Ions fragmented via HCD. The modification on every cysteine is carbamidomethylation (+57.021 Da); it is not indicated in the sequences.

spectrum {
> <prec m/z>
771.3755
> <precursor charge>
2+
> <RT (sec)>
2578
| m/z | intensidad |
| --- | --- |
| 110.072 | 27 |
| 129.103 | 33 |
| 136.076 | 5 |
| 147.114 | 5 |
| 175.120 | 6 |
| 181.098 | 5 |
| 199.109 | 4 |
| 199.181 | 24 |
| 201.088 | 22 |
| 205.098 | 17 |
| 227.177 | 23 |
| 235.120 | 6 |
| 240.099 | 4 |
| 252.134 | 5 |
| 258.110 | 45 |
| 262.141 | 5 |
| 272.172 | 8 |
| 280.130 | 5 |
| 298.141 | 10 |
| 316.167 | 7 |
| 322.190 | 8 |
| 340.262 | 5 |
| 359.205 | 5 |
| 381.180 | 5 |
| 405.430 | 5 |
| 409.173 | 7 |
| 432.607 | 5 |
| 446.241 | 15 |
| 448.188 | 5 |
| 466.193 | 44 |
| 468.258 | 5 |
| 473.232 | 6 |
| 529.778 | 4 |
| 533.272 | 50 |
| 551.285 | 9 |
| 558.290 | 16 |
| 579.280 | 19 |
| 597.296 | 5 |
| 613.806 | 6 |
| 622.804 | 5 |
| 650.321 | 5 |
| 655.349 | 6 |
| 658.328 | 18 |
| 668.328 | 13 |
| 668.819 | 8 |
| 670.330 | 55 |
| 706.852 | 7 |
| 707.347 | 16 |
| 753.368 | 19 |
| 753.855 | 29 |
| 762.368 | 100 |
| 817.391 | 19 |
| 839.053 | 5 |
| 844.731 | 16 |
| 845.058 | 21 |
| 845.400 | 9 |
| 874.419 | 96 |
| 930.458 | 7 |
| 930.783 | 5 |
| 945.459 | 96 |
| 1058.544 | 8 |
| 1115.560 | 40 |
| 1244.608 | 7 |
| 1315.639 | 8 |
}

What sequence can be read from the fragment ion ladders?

For precursor m/z 771.3755 and charge 2+: neutral mass 1540.736 Da.

y series, read from the C-terminus, beginning at water plus a proton (19.018):
y1 175.120: +156.102 = R
y2 272.172: +97.052 = P
y3 359.205: +87.033 = S
y4 446.241: +87.036 = S
y5 533.272: +87.031 = S
y6 670.330: +137.058 = H
y7 817.391: +147.061 = F
y8 874.419: +57.028 = G
y9 945.459: +71.040 = A
y10 1058.544: +113.085 = L/I
y11 1115.560: +57.016 = G
y12 1244.608: +129.048 = E
y13 1315.639: +71.031 = A
Last y ion to whole peptide (MH+): 226.10 = maybe E + P; order not shown

b series | from N-terminus | start H+ (1.007):
b? 298.141: +297.134 = an unassigned stretch
b? 597.296: +299.155 = maybe L/I + W; order not shown
b? 668.328: +71.032 = A

These singly charged ions give only part of the sequence: [226.10]AEGLAGFHSSSPR. Mass does not tell L from I, so L stands for either.

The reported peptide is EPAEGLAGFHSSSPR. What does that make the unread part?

EP weighs 226.095, for the gap of 226.10.
Whole peptide: calculated 1540.727 Da, measured 1540.736.

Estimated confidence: 0.99
Fragment annotation: imm H (110.07), y(1) (175.12), a(2) (199.11), AE internal (201.09), GF internal (205.10), AEG-H2O internal (240.10), AEG internal (258.11), y(2) (272.17), b(3)-H2O (280.13), b(3) (298.14), y(3) (359.21), b(4)-H2O (409.17), y(4) (446.24), b(5)-H2O (466.19), y(9)++ (473.23), y(10)++ (529.78), y(5) (533.27), y(11)++ (558.29), b(6)-H2O (579.28), b(6) (597.30), y(12)-H2O++ (613.81), y(12)++ (622.80), b(7)-H2O (650.32), y(13)++ (658.33), b(7) (668.33), y(6) (670.33), y(14)++ (706.85), b(8)-H2O (707.35), p-H2O++ (762.37), y(7) (817.39), y(8) (874.42), y(9) (945.46), y(10) (1058.54), y(11) (1115.56), y(12) (1244.61), y(13) (1315.64)